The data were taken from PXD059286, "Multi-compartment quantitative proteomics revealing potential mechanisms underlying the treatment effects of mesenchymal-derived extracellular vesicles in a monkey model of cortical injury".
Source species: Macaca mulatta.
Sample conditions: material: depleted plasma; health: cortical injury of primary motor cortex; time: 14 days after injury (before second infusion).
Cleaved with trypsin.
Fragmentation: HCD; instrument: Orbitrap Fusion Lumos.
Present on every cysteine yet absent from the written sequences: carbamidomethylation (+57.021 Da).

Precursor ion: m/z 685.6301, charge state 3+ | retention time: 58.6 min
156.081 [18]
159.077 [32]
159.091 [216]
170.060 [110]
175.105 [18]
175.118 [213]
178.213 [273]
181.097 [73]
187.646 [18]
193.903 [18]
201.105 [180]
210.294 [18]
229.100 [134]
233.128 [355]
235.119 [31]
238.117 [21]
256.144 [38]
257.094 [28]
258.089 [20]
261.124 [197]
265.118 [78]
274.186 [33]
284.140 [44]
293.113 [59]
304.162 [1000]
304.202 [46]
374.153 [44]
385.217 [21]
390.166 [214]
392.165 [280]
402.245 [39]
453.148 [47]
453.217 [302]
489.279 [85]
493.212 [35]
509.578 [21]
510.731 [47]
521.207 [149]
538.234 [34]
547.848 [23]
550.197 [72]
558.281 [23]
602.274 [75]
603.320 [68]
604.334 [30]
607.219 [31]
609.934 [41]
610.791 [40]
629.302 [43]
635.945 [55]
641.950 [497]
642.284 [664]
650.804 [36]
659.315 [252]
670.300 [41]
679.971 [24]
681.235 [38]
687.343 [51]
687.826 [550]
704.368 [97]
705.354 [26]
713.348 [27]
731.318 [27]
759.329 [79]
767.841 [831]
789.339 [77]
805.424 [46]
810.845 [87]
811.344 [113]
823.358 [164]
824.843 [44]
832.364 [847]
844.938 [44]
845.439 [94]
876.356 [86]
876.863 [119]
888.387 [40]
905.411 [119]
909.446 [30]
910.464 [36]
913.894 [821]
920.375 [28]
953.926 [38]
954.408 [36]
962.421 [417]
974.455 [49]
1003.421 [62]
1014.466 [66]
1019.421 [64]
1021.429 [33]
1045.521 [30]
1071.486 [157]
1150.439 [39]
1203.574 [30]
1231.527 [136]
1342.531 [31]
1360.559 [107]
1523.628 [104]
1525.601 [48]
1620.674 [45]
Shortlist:
  MPYECGPSLDVCARDER: 99%
PTMs: only the fixed ones
Calculated monoisotopic mass: 2053.8656 Da
Precursor mass error: +1.4 ppm
Share of listed intensity explained: 72%
Cleavages seen: 11 of 16
Neutral mass: 2053.868 Da
Explained peaks: 175.118 [y1], 201.105 [a2], 229.100 [b2], 233.128 [internal PY-CO], 261.124 [internal PY], 265.118 [internal YE-CO], 293.113 [internal YE], 304.162 [y2], 374.153 [b3-H2O], 390.166 [internal PYE], 392.165 [b3], 453.148 [internal YEC], 453.217 [y7²⁺], 493.212 [a4], 510.731 [y8²⁺], 521.207 [b4], 550.197 [internal PYEC], 602.274 [y10-NH3²⁺], 607.219 [internal PYECG], 610.791 [y10²⁺], 629.302 [y5-NH3], 641.950 [y16³⁺], 642.284 [y16³⁺ M+1], 650.804 [y11-NH3²⁺], 659.315 [y11²⁺], 681.235 [b5], 687.826 [y12²⁺], 759.329 [y13-NH3²⁺], 767.841 [y13²⁺], 789.339 [y6-NH3], 823.358 [y14-H2O²⁺], 832.364 [y14²⁺], 876.356 [b15²⁺], 876.863 [b15²⁺ M+1], 913.894 [y15²⁺], 962.421 [y16²⁺], 1003.421 [y8-NH3]